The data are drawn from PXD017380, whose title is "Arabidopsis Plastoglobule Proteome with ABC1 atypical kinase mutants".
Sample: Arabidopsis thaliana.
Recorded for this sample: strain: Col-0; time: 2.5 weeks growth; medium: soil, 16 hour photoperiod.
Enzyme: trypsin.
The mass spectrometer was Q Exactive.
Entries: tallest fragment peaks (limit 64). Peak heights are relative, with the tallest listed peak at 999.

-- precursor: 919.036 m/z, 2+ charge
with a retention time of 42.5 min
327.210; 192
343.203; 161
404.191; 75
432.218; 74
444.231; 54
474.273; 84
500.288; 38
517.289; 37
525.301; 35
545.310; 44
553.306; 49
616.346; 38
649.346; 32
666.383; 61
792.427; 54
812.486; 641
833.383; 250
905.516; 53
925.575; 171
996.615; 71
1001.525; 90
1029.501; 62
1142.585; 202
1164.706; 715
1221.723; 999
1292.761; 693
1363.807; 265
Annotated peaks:
404.19	internal NFAA
474.27	b4+
545.31	b5+
616.35	b6+
666.38	internal PENVLL
812.49	y7+
925.58	y8+
996.62	y9+
1164.71	y11+
1221.72	y12+
1292.76	y13+
1363.81	y14+
Rank 1: VINFAAGPAALPENVLLK (prob. 0.90)
Molecular formula: C86H141N21O23
Theoretical neutral mass: 1836.0509 Da
Explained intensity: 74%
Cleavages seen: 7 of 17
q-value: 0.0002
Stretches of unproven order: V1-F4, P8-A9, P12-K18